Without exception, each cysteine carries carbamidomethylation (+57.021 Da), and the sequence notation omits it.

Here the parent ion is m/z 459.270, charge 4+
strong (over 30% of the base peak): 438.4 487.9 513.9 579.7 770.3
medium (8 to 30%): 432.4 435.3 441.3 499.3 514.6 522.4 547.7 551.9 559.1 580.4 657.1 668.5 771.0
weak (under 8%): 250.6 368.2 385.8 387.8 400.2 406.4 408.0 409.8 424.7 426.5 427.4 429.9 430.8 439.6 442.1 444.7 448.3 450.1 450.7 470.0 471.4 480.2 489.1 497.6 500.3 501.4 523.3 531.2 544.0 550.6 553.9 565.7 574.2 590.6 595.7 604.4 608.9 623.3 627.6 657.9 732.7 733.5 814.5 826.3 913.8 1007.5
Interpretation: PPTPEPLKVTFKPQVR
Confidence: 0.99
Explained intensity: 56%; Bond coverage: 8 of 15; Protein's organism: Mus musculus; Measured neutral mass: 1833.051 Da; Termini: one end was not made by the enzyme; Stretches of unproven order: P4-E5, P6-L7, V9-F11, P13-R16
Fragment ions: 499.3 [y4], 487.9 [y8 2+], 551.9 [y9 2+], 657.1 [y11 2+], 770.3 [y13 2+], 513.9 [y13 3+], 547.7 [y14 3+], 579.7 [y15 3+], 430.8 [b8 2+], 604.4 [b11 2+], 668.5 [b12 2+], 432.4 [y11-H2O 3+], 438.4 [y11 3+ or y7 2+], 500.3 [y4 isotope]

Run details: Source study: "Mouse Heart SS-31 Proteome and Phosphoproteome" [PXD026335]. Source species: Mus musculus. The sample: material: heart; extract: phosphopeptide enrichment (Fe-IMAC); method: LTQ Orbitrap Velos, CID ion trap MS/MS. Proteolytic enzyme: trypsin. MS2 fragmentation method: CID. Fragment tolerance: 0.5 m/z.